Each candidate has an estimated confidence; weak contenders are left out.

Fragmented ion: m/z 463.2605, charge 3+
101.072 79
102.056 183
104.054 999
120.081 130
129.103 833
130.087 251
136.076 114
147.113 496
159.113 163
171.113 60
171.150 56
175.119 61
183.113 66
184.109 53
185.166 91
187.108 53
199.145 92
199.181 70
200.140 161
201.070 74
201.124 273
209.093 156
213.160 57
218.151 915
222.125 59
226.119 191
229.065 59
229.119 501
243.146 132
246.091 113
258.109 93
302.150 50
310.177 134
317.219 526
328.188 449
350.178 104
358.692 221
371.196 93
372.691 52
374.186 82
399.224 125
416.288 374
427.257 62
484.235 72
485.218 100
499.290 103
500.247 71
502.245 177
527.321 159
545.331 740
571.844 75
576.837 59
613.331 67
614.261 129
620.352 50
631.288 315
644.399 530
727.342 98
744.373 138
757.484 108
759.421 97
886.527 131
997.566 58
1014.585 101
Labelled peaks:
m/z 147.113: y1
m/z 218.151: y2
m/z 317.219: y3
m/z 159.113: y3^2
m/z 416.288: y4
m/z 545.331: y5
m/z 644.399: y6
m/z 757.484: y7
m/z 886.527: y8
m/z 1014.585: y9
m/z 571.844: y10^2
m/z 246.091: b2
m/z 374.186: b3
m/z 502.245: b4
m/z 631.288: b5
m/z 744.373: b6
m/z 372.691: b6^2
m/z 129.103: y1-18
m/z 130.087: y1-17
m/z 200.140: y2-18
m/z 201.124: y2-17
m/z 527.321: y5-18
m/z 997.566: y9-17
m/z 620.352: y11-17^2
m/z 229.065: b2-17
m/z 484.235: b4-18
m/z 485.218: b4-17
m/z 614.261: b5-17
m/z 727.342: b6-17
m/z 171.113: internal VA
m/z 171.150: internal VV-28
m/z 185.166: internal LV-28
m/z 199.145: internal VV
m/z 213.160: internal LV
m/z 229.119: internal VE
m/z 243.146: internal NK
m/z 258.109: internal QE
m/z 310.177: internal VEV-18
m/z 328.188: internal VEV
m/z 371.196: internal QEL
m/z 399.224: internal EVVA
m/z 427.257: internal VEVV
m/z 499.290: internal KQEL
m/z 500.247: internal NKQE
m/z 101.072: Imm-Q
m/z 102.056: Imm-E
m/z 104.054: Imm-M
Proposed peptide: MNKQELVEVVAK 99%
Modified residues: none
Chemical formula: C60H106N16O19S
Theoretical neutral mass: 1386.7541 Da
Mass error: +4.0 ppm
Intensity explained: 87%

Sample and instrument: Experimental condition: material: groundwater filter biomass (0.2 µm); setting: karstic carbonate rock aquifer groundwater; extract: phenol-chloroform protein extract, in-gel tryptic digest. Digestion: trypsin. Mass spectrometer Q Exactive HF, fragmentation HCD.